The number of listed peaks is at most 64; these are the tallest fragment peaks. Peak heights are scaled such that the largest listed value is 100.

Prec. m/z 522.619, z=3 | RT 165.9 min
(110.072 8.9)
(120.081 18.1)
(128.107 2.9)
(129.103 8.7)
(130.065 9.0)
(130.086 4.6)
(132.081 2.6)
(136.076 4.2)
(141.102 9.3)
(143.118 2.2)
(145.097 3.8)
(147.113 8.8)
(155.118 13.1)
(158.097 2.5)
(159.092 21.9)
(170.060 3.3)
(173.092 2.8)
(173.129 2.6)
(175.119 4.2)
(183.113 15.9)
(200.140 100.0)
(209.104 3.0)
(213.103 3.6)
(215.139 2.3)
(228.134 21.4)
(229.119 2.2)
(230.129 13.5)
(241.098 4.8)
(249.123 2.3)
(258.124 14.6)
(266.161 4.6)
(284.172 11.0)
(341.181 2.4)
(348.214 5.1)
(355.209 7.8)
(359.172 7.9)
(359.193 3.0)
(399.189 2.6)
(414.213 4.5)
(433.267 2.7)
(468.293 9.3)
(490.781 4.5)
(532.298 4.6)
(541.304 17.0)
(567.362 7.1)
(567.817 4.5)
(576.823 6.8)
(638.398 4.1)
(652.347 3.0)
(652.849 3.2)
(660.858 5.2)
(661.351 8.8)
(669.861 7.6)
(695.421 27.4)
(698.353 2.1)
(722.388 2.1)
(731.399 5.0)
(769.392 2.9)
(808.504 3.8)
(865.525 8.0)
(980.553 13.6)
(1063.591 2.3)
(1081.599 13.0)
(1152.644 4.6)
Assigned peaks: y1 = 147.113; y2 = 284.172; y3 = 355.209; y4 = 468.293; y5 = 567.362; y6 = 638.398; y7 = 695.421; y7++ = 348.214; y8 = 808.504; y9 = 865.525; y9++ = 433.267; y10 = 980.553; y10++ = 490.781; y11 = 1081.599; y11++ = 541.304; y12 = 1152.644; y12++ = 576.823; y13++ = 669.861; b2 = 228.134; b3 = 414.213; y1-H2O = 129.103; y1-NH3 = 130.086; y2-H2O = 266.161; y11-H2O = 1063.591; y11-H2O++ = 532.298; y12-H2O++ = 567.817; y13-H2O++ = 660.858; y13-NH3++ = 661.351; a2 = 200.140; internal AT-CO = 145.097; internal AT = 173.092; internal AH = 209.104; internal WA-CO = 230.129; internal WA = 258.124; internal WAT = 359.172; immonium H = 110.072; immonium W = 159.092
Shortlist:
- NIWATN[Deamidated]GIGAVLAHK (almost certain, 99%)
Bond coverage: 13 of 14; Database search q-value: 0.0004; Source protein: Ctr9, isoform A (Ctr9, Q7K0X3); Precursor neutral mass: 1564.835 Da; Order not fixed by the main ion series: N1-I2

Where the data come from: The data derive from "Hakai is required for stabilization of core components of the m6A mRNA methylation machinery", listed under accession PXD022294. Sample: Drosophila melanogaster. Experimental condition: strain: S2R+; material: cells; genotype: control knockdown (lacZ dsRNA). The protein sample was treated with trypsin for digestion. Tandem mass spectra were obtained on Q Exactive Plus by means of HCD fragmentation.